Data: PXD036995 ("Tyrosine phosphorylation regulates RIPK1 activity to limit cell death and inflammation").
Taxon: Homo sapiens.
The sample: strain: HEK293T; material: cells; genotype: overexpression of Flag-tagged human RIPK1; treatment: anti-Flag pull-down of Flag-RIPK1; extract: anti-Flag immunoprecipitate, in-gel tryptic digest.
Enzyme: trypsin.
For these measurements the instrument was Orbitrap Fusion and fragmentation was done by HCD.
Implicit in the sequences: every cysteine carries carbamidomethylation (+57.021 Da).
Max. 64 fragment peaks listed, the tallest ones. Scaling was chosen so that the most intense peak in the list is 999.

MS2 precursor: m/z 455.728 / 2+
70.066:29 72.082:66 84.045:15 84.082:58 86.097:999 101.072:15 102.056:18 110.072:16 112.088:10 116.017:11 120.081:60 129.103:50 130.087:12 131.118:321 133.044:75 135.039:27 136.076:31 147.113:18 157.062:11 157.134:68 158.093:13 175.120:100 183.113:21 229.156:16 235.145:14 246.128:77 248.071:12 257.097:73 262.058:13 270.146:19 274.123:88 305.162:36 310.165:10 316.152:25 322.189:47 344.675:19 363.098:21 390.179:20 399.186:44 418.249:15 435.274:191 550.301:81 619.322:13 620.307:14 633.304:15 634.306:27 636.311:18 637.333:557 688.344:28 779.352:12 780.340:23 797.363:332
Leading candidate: LCSDLFR, high, 99%
Elemental formula: C39H63N11O12S | Calculated monoisotopic mass: 909.4378 Da | Share of listed intensity explained: 74% | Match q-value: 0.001 | Specificity: one end was not made by the enzyme | Residues whose order the peaks leave open: none
Fragment annotation:
- 86.097: imm(L/I)
- 112.088: imm(R-NH3)
- 120.081: imm(F)
- 133.044: imm(C(cam))
- 158.093: y1-NH3
- 175.120: y1
- 246.128: a2
- 248.071: int. CS
- 274.123: b2
- 305.162: y2-NH3
- 310.165: y5-H2O^2
- 316.152: int. SDL
- 322.189: y2
- 363.098: int. CSD
- 390.179: y6-H2O^2
- 399.186: y6^2
- 418.249: y3-NH3
- 435.274: y3
- 550.301: y4
- 619.322: y5-H2O
- 620.307: y5-NH3
- 637.333: y5
- 779.352: y6-H2O
- 780.340: y6-NH3
- 797.363: y6